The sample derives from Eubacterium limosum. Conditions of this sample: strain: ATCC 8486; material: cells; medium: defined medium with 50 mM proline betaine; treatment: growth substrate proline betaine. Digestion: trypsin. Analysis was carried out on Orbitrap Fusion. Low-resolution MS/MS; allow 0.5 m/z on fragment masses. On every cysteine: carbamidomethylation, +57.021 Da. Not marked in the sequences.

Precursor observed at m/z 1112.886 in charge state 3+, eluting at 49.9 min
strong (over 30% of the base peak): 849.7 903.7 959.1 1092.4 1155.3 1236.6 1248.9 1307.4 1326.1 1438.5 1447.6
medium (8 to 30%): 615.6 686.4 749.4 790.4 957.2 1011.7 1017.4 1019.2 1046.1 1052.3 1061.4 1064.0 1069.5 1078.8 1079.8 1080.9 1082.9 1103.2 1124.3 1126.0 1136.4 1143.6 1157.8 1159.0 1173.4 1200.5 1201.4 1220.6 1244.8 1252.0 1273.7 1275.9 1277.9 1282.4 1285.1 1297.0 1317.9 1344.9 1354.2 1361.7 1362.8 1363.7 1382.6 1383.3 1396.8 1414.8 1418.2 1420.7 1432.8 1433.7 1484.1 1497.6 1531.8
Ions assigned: y(6) 686.4; y(7) +Y 849.7; y(12) 1361.7; y(13) +A 1432.8; y(14) +V 1531.8; y(18)²⁺ 959.1; b(12) 1236.6; b(13) +A 1307.4; b(14) +L 1420.7; b(18)²⁺ 903.7; b(25)²⁺ 1244.8; b(26)²⁺ +Y 1326.1; b(27)²⁺ +L 1382.6; b(28)²⁺ +E 1447.6; y(13)-H2O 1414.8; y(12) M+1 1362.8; y(13) M+1 1433.7
Putative IDs:
* GAGVCSPYEMAIALAENAVANGVELYLETPVK (confidence 90%)
Molecular formula: C147H234N36O48S2
Residues the ladder does not order: G1-I12, A15-A18, N21-L25, T29-K32